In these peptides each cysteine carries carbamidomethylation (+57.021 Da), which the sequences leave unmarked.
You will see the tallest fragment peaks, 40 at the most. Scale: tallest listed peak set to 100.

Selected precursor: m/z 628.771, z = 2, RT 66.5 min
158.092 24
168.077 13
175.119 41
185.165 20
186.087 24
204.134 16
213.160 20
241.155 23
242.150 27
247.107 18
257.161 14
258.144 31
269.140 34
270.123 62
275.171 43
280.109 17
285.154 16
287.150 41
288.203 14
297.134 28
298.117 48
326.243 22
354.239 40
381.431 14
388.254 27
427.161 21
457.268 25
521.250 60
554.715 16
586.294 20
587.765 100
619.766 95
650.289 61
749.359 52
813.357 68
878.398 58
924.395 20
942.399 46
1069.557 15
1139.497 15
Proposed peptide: QWEYEAM[Oxidation]QR
Estimated probability: 99%
PTMs: oxidation on M7 | Chemical formula: C54H77N15O18S | Calculated mass: 1255.5292 Da | Share of listed intensity explained: 51% | Cleavages seen: 5 of 8 | Source protein: Large ribosomal subunit protein bL19 (rplS, O67767) | Species: Aquifex aeolicus
Fragment annotation:
158.092 24 y_1-NH3
168.077 13 ?
175.119 41 y_1
185.165 20 ?
186.087 24 ?
204.134 16 ?
213.160 20 ?
241.155 23 ?
242.150 27 ?
247.107 18 ?
257.161 14 ?
258.144 31 ?
269.140 34 ?
270.123 62 ?
275.171 43 ?
280.109 17 ?
285.154 16 ?
287.150 41 a_2
288.203 14 ?
297.134 28 b_2-H2O
298.117 48 b_2-NH3
326.243 22 ?
354.239 40 ?
381.431 14 ?
388.254 27 ?
427.161 21 b_3-NH3
457.268 25 ?
521.250 60 y_4
554.715 16 ?
586.294 20 y_5-CH4SO
587.765 100 ?
619.766 95 p-H2O(2+)
650.289 61 y_5
749.359 52 y_6-CH4SO
813.357 68 y_6
878.398 58 y_7-CH4SO
924.395 20 y_7-H2O
942.399 46 y_7
1069.557 15 ?
1139.497 15 ?

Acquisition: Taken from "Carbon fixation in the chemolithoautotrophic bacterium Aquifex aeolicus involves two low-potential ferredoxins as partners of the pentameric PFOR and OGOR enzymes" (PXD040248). Source species: Aquifex aeolicus. Sample conditions: strain: VF5; material: cells; medium: SME mineral medium with thiosulfate under H2/CO2; time: late exponential phase; extract: total protein extract (5% SDS), S-Trap digestion. Digestion: trypsin. The spectra come from Q Exactive, and fragmentation was by HCD.